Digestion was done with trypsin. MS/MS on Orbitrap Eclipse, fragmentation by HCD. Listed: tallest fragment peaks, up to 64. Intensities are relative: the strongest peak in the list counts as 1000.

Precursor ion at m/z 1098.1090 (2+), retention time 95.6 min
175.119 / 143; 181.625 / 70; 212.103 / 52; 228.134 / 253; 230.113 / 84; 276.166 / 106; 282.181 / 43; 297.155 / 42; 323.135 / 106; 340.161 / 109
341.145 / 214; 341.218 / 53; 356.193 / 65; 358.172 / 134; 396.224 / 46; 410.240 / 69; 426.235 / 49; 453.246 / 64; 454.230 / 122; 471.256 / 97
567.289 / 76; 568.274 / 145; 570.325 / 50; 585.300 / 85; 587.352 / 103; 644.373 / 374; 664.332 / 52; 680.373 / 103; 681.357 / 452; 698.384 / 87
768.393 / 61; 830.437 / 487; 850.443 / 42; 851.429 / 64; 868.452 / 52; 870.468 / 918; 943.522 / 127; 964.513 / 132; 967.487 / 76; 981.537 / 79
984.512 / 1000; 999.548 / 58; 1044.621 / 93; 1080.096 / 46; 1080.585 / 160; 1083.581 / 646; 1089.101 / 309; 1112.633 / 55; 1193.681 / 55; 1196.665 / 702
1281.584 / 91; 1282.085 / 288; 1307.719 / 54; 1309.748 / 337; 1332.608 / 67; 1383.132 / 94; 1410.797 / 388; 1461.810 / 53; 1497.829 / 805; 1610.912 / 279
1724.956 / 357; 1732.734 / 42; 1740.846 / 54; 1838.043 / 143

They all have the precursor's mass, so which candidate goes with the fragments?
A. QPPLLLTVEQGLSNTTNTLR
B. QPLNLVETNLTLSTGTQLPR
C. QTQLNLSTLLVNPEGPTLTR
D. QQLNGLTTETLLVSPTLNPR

The answer is C.

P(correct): 99%
Peak assignments: y1+ = 175.119 | y2+ = 276.166 | y5+ = 587.352 | y6+ = 644.373 | y8+ = 870.468 | y9+ = 984.512 | y10+ = 1083.581 | y11+ = 1196.665 | y12+ = 1309.748 | y13+ = 1410.797 | y14+ = 1497.829 | y15+ = 1610.912 | y16+ = 1724.956 | y17+ = 1838.043 | b2+ = 230.113 | b3+ = 358.172 | b4+ = 471.256 | b5+ = 585.300 | b6+ = 698.384 | b9+ = 999.548 | b10+ = 1112.633 | y5-NH3+ = 570.325 | y9-NH3+ = 967.487 | b2-H2O+ = 212.103 | b3-H2O+ = 340.161 | b3-NH3+ = 341.145 | b4-H2O+ = 453.246 | b4-NH3+ = 454.230 | b5-H2O+ = 567.289 | b5-NH3+ = 568.274 | b6-H2O+ = 680.373 | b6-NH3+ = 681.357 | b7-NH3+ = 768.393 | b8-H2O+ = 868.452 | b9-H2O+ = 981.537 | b11-H2O+ = 1193.681 | p-H2O++ = 1089.101 | internal LN = 228.134 | internal LNL = 341.218 | internal QLN = 356.193